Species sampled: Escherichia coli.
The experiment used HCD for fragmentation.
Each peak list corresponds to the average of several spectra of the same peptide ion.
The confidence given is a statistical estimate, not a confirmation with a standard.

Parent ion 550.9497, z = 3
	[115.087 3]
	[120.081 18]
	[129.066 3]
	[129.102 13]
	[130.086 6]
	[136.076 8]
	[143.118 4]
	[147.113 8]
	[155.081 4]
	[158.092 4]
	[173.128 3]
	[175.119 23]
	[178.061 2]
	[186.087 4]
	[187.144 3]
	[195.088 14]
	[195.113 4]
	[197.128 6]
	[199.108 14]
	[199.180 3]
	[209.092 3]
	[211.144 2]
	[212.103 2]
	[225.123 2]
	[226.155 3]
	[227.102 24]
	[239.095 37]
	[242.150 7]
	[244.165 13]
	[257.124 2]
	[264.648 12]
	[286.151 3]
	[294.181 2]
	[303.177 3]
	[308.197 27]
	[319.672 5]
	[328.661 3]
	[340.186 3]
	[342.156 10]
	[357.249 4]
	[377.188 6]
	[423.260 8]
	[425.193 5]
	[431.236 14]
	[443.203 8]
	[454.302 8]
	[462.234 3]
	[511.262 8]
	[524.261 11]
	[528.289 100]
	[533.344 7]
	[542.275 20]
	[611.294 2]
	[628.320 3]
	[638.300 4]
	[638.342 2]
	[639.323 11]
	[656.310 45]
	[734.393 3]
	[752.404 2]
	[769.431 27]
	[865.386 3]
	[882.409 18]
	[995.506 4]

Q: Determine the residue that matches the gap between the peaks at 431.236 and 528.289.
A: The observed gap, 97.053, agrees with the residue mass of proline (P), 97.053.

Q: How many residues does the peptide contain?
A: The peptide has 15 residues.

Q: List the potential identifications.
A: GHFTVNPEIQPGAQR
Probability: 99%

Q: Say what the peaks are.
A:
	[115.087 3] none
	[120.081 18] imm F
	[129.066 3] GA internal
	[129.102 13] none
	[130.086 6] none
	[136.076 8] none
	[143.118 4] none
	[147.113 8] none
	[155.081 4] PG internal
	[158.092 4] y(1)-NH3
	[173.128 3] none
	[175.119 23] y(1)
	[178.061 2] none
	[186.087 4] none
	[187.144 3] none
	[195.088 14] b(2)
	[195.113 4] none
	[197.128 6] none
	[199.108 14] PE-CO internal
	[199.180 3] none
	[209.092 3] PE-H2O internal
	[211.144 2] none
	[212.103 2] NP internal
	[225.123 2] none
	[226.155 3] none
	[227.102 24] PE internal
	[239.095 37] none
	[242.150 7] IQ internal
	[244.165 13] none
	[257.124 2] GAQ internal
	[264.648 12] y(5)^2
	[286.151 3] y(2)-NH3
	[294.181 2] none
	[303.177 3] y(2)
	[308.197 27] none
	[319.672 5] none
	[328.661 3] b(6)^2
	[340.186 3] PEI internal
	[342.156 10] b(3)
	[357.249 4] none
	[377.188 6] b(7)^2
	[423.260 8] none
	[425.193 5] b(4)-H2O
	[431.236 14] y(4)
	[443.203 8] b(4)
	[454.302 8] none
	[462.234 3] FTVN internal
	[511.262 8] y(5)-NH3
	[524.261 11] b(5)-H2O
	[528.289 100] y(5)
	[533.344 7] none
	[542.275 20] b(5)
	[611.294 2] none
	[628.320 3] a(6)
	[638.300 4] b(6)-H2O
	[638.342 2] none
	[639.323 11] b(12)^2
	[656.310 45] b(6)
	[734.393 3] none
	[752.404 2] y(7)-NH3
	[769.431 27] y(7)
	[865.386 3] b(8)-NH3
	[882.409 18] b(8)
	[995.506 4] none

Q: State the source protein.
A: High-affinity zinc uptake system protein ZnuA (znuA, P39172), residues 223 to 237.

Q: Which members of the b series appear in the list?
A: b2, b3, b4, b5, b6, b7, b8 and b12.